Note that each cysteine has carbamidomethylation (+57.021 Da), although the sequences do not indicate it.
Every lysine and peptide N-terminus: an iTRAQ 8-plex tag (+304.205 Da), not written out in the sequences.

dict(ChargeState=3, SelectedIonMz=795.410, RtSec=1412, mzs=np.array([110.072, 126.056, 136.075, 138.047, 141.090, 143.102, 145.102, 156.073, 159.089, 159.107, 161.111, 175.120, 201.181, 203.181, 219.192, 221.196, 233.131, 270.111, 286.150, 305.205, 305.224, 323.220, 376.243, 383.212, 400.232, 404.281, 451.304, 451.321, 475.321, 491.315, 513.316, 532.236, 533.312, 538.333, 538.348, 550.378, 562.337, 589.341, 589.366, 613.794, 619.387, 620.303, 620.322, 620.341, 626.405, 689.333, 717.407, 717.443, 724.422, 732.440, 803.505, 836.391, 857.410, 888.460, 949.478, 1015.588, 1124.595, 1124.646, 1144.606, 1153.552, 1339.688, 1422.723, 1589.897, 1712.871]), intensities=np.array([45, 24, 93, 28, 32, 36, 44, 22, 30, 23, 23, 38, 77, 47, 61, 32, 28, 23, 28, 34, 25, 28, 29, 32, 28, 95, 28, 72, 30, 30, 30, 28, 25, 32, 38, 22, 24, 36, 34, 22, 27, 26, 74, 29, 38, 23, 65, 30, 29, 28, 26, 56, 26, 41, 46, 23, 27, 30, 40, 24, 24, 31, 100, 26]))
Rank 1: VANQLQGEYQLTN[+0.9840]GYGPAR
ID confidence: very strong, 98%
Mods: deamidation on N13 | Formula: C97[13C]7H162N29[15N]O34 | Bond coverage: 9 of 18 | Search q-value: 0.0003 | Measured neutral mass: 2383.208 Da | Stretches of unproven order: Q4-G7, E8-Q10, T12-N13, G14-Y15, G16-A18
Peak assignments: 136.075 [imm(Y)] | 175.120 [y1] | 400.232 [y4] | 404.281 [b1] | 475.321 [b2] | 589.366 [b3] | 620.322 [y6] | 836.391 [y8] | 949.478 [y9] | 1015.588 [b7]

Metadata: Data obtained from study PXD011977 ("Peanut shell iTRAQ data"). The specimen is from Arachis hypogaea. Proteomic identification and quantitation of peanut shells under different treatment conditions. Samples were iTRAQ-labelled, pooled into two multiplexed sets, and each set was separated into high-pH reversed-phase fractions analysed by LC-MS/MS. The protease here was trypsin. MS instrument: TripleTOF 5600.